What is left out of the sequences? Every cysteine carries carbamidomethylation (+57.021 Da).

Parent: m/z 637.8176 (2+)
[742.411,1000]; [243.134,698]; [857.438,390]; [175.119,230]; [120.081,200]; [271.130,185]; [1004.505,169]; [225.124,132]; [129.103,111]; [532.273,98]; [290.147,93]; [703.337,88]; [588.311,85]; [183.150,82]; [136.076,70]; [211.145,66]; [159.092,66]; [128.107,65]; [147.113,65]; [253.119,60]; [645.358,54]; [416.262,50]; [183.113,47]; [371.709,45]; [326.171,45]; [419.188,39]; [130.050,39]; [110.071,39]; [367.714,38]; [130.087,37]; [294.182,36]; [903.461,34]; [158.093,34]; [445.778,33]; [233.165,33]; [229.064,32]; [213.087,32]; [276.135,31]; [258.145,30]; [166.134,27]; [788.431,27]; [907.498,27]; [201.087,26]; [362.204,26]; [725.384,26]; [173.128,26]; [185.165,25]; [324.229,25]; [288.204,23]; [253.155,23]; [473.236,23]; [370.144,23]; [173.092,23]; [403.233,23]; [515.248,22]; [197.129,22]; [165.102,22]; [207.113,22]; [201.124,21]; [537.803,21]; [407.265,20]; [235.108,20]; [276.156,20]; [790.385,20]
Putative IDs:
- [Acetyl]-DLFDPIIEDR (99%)
Modifications: acetylation on the N-terminus; Elemental formula: C57H87N13O20; Calculated monoisotopic mass: 1273.6190 Da; Error: +1.3 ppm; Taxon: Homo sapiens; Neutral mass: 1273.621 Da; Order not shown by the fragments: D1-L2
Assigned peaks: 175.119 [y1 +R], 290.147 [y2 +D], 419.188 [y3 +E], 532.273 [y4 +I], 645.358 [y5 +I], 742.411 [y6 +P], 371.709 [y6 2+], 857.438 [y7 +D], 1004.505 [y8 +F], 271.130 [b2 +[Acetyl]-DL], 158.093 [y1-NH3], 515.248 [y4-NH3], 725.384 [y6-NH3], 253.119 [b2-H2O], 130.050 [a1], 243.134 [a2], 183.150 [internal PI-CO], 211.145 [internal PI], 213.087 [internal DP], 324.229 [internal PII], 326.171 [internal DPI], 120.081 [imm(F)]

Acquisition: The sample originates from Homo sapiens. Conditions of this sample: clinical group: histologically normal; time: adult; material: retina; extract: SDS-PAGE gel protein fractionation; method: gel fractionation, LTQ Orbitrap Elite; fraction: 15. Digestion: trypsin. Ions fragmented via HCD.